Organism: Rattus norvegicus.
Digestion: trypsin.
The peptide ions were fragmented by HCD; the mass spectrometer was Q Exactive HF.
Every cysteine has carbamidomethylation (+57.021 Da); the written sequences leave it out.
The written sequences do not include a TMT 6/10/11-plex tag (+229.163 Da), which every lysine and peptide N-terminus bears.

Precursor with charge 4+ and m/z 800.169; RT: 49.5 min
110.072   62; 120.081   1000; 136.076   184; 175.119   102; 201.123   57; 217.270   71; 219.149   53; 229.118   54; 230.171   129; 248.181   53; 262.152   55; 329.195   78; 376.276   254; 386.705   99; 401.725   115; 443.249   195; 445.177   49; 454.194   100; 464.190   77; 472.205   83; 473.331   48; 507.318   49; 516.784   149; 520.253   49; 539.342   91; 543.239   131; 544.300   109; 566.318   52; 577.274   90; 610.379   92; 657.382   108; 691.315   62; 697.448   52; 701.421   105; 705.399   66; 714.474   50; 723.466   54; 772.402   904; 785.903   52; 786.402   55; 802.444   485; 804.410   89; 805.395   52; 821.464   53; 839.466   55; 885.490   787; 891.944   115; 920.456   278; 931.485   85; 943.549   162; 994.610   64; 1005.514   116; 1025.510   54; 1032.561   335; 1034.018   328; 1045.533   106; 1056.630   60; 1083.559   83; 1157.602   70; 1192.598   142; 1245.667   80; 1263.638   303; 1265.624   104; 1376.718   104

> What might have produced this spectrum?
EAGGIDLFVGGIGPDGHIAFNEPGSSLVSR
Reliability: 0.99

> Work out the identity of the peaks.
110.07 imm H, 120.08 imm F, 175.12 y1, 201.12 internal-SL, 229.12 internal-ID, 230.17 whole tag, 262.15 y2, 401.73 y8++, 520.25 internal-PDGHI, 544.30 b4, 657.38 b5, 705.40 y7, 772.40 b6, 785.90 y15++, 786.40 y15++ M+1, 802.44 y8, 885.49 b7, 891.94 y17++, 920.46 y18++, 931.49 y9, 1005.51 y20++, 1025.51 y21-NH3++, 1032.56 b8, 1034.02 y21++, 1045.53 y10, 1083.56 y22++, 1192.60 y11, 1245.67 b11, 1263.64 y12, 1376.72 y13

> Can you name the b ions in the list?
b4, b5, b6, b7, b8 and b11.

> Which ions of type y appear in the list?
y1, y2, y7, y8, y9, y10, y11, y12, y13, y15, y17, y18, y20, y21 and y22.